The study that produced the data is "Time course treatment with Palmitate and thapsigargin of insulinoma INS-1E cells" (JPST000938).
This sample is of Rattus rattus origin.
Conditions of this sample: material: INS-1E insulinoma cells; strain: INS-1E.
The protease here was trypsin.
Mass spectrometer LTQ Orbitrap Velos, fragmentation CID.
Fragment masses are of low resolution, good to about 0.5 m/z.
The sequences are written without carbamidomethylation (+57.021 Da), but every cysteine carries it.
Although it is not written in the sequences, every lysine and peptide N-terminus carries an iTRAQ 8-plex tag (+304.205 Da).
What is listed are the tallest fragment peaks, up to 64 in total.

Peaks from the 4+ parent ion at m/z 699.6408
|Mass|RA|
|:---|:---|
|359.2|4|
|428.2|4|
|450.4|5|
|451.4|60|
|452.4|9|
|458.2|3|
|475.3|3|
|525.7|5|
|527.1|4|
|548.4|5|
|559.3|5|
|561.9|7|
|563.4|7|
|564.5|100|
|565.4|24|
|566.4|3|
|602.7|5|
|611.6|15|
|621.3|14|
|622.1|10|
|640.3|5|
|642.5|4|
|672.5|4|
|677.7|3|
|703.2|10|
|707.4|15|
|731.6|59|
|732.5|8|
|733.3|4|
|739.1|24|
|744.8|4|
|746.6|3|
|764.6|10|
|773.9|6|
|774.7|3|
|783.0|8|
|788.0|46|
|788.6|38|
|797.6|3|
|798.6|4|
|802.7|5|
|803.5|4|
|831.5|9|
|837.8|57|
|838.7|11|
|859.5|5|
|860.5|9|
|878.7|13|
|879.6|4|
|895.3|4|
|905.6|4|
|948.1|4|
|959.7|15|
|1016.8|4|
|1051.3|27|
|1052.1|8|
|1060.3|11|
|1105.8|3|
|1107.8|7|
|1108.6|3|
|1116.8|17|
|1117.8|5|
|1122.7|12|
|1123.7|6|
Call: VGSHITGGDIYGIVN[+0.9840]ENSLIK - 0.85 or VGSHITGGDIYGIVNEN[+0.9840]SLIK - 0.10
Localization is not certain.
Mods: deamidation on N15 | Chemical formula: C110[13C]14H203N31[15N]2O39 | Calculated monoisotopic mass: 2794.5326 Da | Cleavages seen: 12 of 20 | Measured neutral mass: 2794.534 Da | Residues whose order the peaks leave open: V1-S3, H4-I5, T6-I10, N15-E16
Peak labels for the first candidate:
451.4,y(1)
452.4,y(1) iso1
548.4,b(3)
564.5,y(2)
565.4,y(2) iso1
611.6,y(8)++
621.3,b(10)++
677.7,y(3)
703.2,b(11)++
731.6,b(12)++
746.6,y(4)-H2O
764.6,y(4)
788.0,b(13)++
798.6,b(5)
837.8,b(14)++
878.7,y(5)
879.6,y(5) iso1
959.7,b(16)++
1051.3,b(18)-H2O++
1060.3,b(18)++
1116.8,b(19)++
1122.7,y(7)
1123.7,y(7) iso1